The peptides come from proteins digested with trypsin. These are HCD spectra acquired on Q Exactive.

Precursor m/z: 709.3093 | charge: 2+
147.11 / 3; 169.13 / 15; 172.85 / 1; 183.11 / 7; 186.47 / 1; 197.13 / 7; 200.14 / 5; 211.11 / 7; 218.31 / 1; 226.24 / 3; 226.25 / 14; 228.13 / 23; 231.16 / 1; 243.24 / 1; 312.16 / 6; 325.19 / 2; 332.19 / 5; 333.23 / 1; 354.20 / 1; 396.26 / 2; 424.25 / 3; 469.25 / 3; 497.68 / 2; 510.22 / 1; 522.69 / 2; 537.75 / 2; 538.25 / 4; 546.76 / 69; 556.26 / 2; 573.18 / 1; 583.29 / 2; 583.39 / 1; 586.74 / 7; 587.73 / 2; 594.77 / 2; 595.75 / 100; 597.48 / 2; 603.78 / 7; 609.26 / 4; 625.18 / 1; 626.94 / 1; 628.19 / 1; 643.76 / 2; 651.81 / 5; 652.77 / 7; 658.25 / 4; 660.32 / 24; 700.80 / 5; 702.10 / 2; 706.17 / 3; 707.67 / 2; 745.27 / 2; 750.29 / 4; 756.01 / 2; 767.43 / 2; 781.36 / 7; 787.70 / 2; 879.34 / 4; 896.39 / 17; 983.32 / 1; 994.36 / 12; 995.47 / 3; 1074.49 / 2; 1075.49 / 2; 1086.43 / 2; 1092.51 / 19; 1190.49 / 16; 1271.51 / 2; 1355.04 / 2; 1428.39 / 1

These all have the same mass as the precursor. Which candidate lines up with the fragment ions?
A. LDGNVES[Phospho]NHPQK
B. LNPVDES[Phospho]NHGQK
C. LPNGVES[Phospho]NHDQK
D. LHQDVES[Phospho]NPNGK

Option B: LNPVDES[Phospho]NHGQK.

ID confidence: near certain
Annotated peaks: {"147.11": "y1", "332.19": "y3", "469.25": "y4", "583.29": "y5", "750.29": "y6", "879.34": "y7", "994.36": "y8", "497.68": "y8^2", "1190.49": "y10", "595.75": "y10^2", "652.77": "y11^2", "228.13": "b2", "325.19": "b3", "424.25": "b4", "1086.43": "b9", "1271.51": "b11", "781.36": "y7-H3PO4", "896.39": "y8-H3PO4", "1092.51": "y10-H3PO4", "546.76": "y10-H3PO4^2", "586.74": "y10-H2O^2", "603.78": "y11-H3PO4^2", "643.76": "y11-H2O^2", "211.11": "b2-NH3", "200.14": "a2", "396.26": "a4", "660.32": "precursor-H3PO4^2", "700.80": "precursor-NH3^2", "169.13": "int PV-CO", "197.13": "int PV", "312.16": "int PVD"}